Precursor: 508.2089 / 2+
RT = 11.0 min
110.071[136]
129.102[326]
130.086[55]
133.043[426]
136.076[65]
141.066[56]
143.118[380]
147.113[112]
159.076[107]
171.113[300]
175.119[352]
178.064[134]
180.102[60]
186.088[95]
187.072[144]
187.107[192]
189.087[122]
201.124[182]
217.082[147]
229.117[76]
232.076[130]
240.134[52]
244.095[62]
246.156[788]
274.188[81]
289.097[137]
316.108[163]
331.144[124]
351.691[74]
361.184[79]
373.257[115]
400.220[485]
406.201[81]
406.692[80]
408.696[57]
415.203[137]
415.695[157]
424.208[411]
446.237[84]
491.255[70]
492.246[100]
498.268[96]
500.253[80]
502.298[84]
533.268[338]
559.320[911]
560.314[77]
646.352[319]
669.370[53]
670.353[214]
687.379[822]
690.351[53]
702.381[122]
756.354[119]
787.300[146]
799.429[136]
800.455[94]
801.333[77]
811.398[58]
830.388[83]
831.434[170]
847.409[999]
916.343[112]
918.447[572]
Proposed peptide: VEDNEIHC(+57.02)
Est. probability: 85%
Modified residues: carbamidomethylation on C8; Monoisotopic mass: 1014.4077 Da; Error: -4.3 ppm; Matched intensity: 10%; From protein: tRNA (cytidine(32)/guanosine(34)-2'-O)-methyltransferase (Ftsj1, Q8CBC7); Location: 317-324; Residues whose order the peaks leave open: D3-I6, H7-C8
Peaks accounted for:
133.043,immonium C(cam)
201.124,a2
316.108,y2
787.300,y6
110.071,immonium H
916.343,y7
229.117,b2

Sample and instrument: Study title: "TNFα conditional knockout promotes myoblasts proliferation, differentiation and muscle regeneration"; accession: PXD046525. Source species: Mus musculus. Sample details: material: primary myoblasts; genotype: floxed control (Tnf flox); time: 2 days differentiation; extract: cytoplasmic protein fraction. Proteins were proteolysed with trypsin. Setup: Orbitrap Exploris 480, HCD.